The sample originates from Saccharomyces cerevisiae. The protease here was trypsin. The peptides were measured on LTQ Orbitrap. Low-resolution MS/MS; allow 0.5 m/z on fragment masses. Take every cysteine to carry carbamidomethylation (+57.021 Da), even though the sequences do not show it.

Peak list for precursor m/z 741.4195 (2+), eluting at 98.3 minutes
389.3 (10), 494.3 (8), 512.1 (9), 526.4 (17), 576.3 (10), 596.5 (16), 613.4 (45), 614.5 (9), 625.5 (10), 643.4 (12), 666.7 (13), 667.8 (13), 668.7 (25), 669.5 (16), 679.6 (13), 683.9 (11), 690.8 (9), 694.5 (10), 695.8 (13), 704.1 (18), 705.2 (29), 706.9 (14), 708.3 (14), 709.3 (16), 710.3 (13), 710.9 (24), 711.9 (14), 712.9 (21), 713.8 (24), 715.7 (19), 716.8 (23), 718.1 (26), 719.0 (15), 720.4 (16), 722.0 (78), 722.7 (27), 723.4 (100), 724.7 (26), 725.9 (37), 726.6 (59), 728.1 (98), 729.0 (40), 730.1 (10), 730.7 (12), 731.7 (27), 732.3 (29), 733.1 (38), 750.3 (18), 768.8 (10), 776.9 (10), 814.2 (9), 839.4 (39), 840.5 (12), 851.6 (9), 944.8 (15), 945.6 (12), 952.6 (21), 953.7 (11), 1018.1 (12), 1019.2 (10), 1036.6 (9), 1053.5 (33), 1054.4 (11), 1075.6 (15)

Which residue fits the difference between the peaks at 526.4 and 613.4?
The difference is 87.0, which corresponds to serine (S), residue mass 87.0.

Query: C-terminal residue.
Lysine [K].

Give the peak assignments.
mz,ion
389.3,y3 +NQK
526.4,y4 +H
613.4,y5 +S
726.6,y6 +L
839.4,y7 +L
952.6,y8 +L
1053.5,y9 +T
643.4,b6
625.5,b6-H2O
851.6,b8-H2O
1075.6,b10-H2O
732.3,precursor-H2O^2
614.5,y5 isotope
840.5,y7 isotope
953.7,y8 isotope
1054.4,y9 isotope

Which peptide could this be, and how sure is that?
- DSLLTLLLSHNQK (very high)

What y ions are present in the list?
y3, y4, y5, y6, y7, y8 and y9.

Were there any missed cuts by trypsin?
No.

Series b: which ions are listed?
b6.